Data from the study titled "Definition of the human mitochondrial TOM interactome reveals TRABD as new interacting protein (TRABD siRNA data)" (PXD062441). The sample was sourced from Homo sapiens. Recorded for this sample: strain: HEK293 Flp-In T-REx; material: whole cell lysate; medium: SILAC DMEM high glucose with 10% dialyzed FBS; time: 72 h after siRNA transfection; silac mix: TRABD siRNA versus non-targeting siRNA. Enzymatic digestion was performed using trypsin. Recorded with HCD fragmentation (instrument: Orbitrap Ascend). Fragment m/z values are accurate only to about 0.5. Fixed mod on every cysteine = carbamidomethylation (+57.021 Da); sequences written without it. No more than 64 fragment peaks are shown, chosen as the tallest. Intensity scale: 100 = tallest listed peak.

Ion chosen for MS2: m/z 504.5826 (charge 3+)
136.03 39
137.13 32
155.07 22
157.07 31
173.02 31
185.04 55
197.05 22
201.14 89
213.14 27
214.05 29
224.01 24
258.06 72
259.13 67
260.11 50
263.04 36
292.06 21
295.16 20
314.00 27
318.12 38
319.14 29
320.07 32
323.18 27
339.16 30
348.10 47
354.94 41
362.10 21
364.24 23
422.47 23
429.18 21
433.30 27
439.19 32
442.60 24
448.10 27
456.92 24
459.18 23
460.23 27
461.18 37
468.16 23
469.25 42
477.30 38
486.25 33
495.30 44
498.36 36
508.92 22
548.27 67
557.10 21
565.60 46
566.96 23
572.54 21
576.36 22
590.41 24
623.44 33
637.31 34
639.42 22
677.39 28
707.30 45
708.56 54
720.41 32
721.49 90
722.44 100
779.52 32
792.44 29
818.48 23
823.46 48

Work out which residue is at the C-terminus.
Arginine, R.

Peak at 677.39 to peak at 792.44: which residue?
The difference is 115.05, which corresponds to aspartate (D), residue mass 115.03.

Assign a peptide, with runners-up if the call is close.
QLVHELDEAEYR[Label:13C(6)15N(4)]
Confidence: very strong, 99%
Close rivals: -

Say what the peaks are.
185.04 [y1 +R[Label:13C(6)15N(4)]]; 348.10 [y2 +Y]; 477.30 [y3 +E]; 548.27 [y4 +A]; 677.39 [y5 +E]; 792.44 [y6 +D]; 720.41 [b6]; 459.18 [y3-H2O]; 224.01 [b2-H2O]; 323.18 [b3-H2O]; 214.05 [a2]; 460.23 [b4-H2O or y3-NH3]; 136.03 [immonium Y]

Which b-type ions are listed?
b6.